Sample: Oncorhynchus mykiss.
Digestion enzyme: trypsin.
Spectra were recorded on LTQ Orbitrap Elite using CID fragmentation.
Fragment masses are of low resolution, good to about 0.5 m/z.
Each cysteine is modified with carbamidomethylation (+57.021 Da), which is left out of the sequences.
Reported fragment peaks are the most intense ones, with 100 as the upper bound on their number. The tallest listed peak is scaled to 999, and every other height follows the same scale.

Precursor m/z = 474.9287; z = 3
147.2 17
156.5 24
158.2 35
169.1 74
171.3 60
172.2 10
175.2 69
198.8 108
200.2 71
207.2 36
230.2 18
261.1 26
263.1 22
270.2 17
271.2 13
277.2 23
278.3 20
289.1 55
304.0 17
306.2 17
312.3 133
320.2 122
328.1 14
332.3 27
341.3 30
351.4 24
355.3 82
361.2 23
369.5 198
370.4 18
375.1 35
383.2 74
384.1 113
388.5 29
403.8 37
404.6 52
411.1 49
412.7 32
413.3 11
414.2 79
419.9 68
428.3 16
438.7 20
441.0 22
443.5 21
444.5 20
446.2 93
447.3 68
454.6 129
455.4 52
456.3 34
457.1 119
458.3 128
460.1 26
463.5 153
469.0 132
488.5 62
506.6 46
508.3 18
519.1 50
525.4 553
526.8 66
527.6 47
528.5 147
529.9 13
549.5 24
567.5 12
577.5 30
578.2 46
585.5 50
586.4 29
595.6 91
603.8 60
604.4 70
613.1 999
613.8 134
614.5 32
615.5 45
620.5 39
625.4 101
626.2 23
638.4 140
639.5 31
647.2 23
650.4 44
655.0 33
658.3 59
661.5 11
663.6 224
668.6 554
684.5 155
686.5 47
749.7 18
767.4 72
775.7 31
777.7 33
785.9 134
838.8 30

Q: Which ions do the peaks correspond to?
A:
y1	175.2
y2	312.3
y6 2+	369.5
precursor-H2O 3+	469.0
y4	525.4
b6	585.5
y11 2+	613.1
y5	638.4
y5 13C	639.5
y12 2+	663.6
b7	686.5

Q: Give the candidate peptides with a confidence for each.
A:
- PTAVSETVLNVHR	99%

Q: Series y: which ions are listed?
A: y1, y2, y4, y5, y6, y11 and y12.

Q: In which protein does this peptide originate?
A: Vitellogenin (vtg1, Q92093), residues 122 to 134 (not unique: other genes encoding it, 34).

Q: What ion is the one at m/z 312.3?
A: That peak, m/z 312.3, is y2: the last 2 residues (HR), charge 1+.

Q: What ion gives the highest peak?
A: The peak at m/z 613.1 comes from y11 2+, that is, the last 11 residues (AVSETVLNVHR), charge 2+.